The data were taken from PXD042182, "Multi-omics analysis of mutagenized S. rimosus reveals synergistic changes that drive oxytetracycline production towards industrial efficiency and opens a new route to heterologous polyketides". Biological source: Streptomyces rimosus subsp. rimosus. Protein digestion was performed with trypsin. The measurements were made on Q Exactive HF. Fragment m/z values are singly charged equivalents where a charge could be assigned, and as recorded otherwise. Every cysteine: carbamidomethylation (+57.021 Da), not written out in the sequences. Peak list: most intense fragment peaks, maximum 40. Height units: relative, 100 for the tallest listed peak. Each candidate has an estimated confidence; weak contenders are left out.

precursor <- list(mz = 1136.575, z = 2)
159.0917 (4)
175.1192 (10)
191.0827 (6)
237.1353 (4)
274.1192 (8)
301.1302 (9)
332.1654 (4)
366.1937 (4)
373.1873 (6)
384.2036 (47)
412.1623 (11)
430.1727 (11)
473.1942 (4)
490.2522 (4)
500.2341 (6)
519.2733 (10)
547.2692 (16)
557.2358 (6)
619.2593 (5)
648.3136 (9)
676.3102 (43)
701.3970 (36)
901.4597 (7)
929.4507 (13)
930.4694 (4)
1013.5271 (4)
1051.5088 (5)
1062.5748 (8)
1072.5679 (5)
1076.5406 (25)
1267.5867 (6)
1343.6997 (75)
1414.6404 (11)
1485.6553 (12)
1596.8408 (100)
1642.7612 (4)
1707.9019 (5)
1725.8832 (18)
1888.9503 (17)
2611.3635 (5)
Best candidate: FVHYEPGVPAVPYDGTGPLTR
Confidence: 90%
Not ruled out: none
Modified residues: none
Formula: C106H154N26O30
Backbone bonds with an ion: 7 of 20
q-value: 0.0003
From protein: Linear gramicidin synthase subunit D (lgrD5, A0ABY3YZT7)
Position in protein: 407-427
Species: Streptomyces rimosus
Residues the ladder does not order: F1-H3, P6-V8, P9-V11, P12-D14, G15-T20
Fragment annotation: y(1) 175.1192, int. VH 237.1353, int. HY 301.1302, b(3)-H2O 366.1937, b(3) 384.2036, int. HYE-H2O 412.1623, int. HYE 430.1727, a(4) 519.2733, b(4) 547.2692, a(5) 648.3136, b(5) 676.3102, y(7) 701.3970, a(8) 901.4597, b(8) 929.4507, y(10) 1076.5406, y(13) 1343.6997, y(16) 1596.8408, y(17) 1725.8832, y(18) 1888.9503